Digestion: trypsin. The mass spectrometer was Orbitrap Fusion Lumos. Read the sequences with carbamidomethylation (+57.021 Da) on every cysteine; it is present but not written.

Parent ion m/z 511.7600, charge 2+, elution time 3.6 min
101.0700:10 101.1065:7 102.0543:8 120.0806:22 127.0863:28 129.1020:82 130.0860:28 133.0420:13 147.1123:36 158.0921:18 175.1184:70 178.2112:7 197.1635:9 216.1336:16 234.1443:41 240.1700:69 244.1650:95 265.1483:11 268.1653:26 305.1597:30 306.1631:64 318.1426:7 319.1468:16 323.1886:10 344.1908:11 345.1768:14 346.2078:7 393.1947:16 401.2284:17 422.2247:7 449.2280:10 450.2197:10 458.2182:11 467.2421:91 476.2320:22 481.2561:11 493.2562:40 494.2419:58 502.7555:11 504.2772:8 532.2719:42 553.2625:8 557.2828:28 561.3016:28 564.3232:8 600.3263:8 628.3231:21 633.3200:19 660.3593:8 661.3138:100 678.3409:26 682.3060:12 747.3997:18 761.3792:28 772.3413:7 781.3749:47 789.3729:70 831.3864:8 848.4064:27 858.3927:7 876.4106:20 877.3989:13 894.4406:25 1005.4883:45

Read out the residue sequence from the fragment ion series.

Neutral precursor mass: 1021.505 Da, from m/z 511.7600 at charge 2+.

With a proton (1.007) as the starting point, the b ladder from the N-terminus reads:
b? 401.2284: +400.2211 = a gap of unknown composition
b? 532.2719: +131.0435 = M
b? 661.3138: +129.0419 = E
b? 789.3729: +128.0591 = Q
b? 876.4106: +87.0377 = S
Gap between the last b ion and the whole peptide (MH+, less water): 128.09 = K

Result: <gap 400.2211>MEQSK, incomplete where a mass is shown.

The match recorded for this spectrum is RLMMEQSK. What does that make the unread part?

400.2211 = RLM (calculated 400.226)
Its calculated mass is 1021.505 Da, and the precursor gives 1021.505.

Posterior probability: 99%
Fragment assignments:
101.0700 Imm-Q
101.1065 Imm-K
102.0543 Imm-E
129.1020 y1-H2O
130.0860 y1-NH3
147.1123 y1
216.1336 y2-H2O
234.1443 y2
344.1908 y3-H2O
345.1768 y3-NH3
401.2284 b3
502.7555 p-H2O++
504.2772 a4
532.2719 b4
633.3200 a5
661.3138 b5
761.3792 a6
772.3413 b6-NH3
789.3729 b6
848.4064 a7
858.3927 b7-H2O
876.4106 b7